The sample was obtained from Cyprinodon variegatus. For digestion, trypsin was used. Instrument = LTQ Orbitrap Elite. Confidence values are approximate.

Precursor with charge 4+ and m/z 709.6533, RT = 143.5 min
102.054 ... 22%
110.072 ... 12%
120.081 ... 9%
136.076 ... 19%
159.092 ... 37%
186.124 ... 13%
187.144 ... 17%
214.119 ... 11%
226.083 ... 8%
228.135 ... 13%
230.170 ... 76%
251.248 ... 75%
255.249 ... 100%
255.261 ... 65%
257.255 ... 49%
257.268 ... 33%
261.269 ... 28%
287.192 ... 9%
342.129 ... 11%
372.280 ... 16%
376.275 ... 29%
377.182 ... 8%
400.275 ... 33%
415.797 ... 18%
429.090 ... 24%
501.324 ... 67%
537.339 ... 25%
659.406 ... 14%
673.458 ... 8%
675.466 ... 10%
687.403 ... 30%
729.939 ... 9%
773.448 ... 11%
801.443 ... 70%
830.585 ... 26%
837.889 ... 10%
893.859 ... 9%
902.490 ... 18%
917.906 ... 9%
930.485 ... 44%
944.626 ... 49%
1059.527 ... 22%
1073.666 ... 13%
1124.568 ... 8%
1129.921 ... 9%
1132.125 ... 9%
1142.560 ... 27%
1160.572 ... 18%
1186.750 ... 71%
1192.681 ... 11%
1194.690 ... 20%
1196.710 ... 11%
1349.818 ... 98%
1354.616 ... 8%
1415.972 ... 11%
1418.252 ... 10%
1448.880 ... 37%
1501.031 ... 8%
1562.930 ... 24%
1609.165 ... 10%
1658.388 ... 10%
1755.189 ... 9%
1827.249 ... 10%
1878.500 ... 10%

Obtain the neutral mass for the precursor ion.
2834.584 Da. Working: subtract the proton mass 1.00728 from the m/z, then multiply by 4.

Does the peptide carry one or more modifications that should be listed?
The answer is yes: a TMT 6/10/11-plex tag on the N-terminus, a TMT 6/10/11-plex tag on K17 and a TMT 6/10/11-plex tag on K18.

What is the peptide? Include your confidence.
[+229.1629]-GITWNEETLNVYLENPK[+229.1629]K[+229.1629] - 99%

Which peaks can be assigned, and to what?
102.054 [imm(E)] | 136.076 [imm(Y)] | 159.092 [imm(W)] | 186.124 [NV-CO internal] | 214.119 [NV internal] | 228.135 [LN internal] | 230.170 [intact tag] | 287.192 [b1] | 372.280 [a2] | 376.275 [y1] | 377.182 [NVY internal] | 400.275 [b2] | 415.797 [y3++] | 501.324 [b3] | 537.339 [y5++] | 659.406 [a4] | 687.403 [b4] | 773.448 [y9-NH3++] | 801.443 [b5] | 830.585 [y3] | 902.490 [a6] | 930.485 [b6] | 944.626 [y4] | 1059.527 [b7] | 1073.666 [y5] | 1142.560 [b8-H2O] | 1160.572 [b8] | 1186.750 [y6] | 1349.818 [y7] | 1448.880 [y8] | 1562.930 [y9]

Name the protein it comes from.
Cytochrome c, somatic b (A0A3Q2CAD7), residues 59 to 76.

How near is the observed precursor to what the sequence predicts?
The theoretical m/z is 709.6519, which gives an error of +1.9 ppm.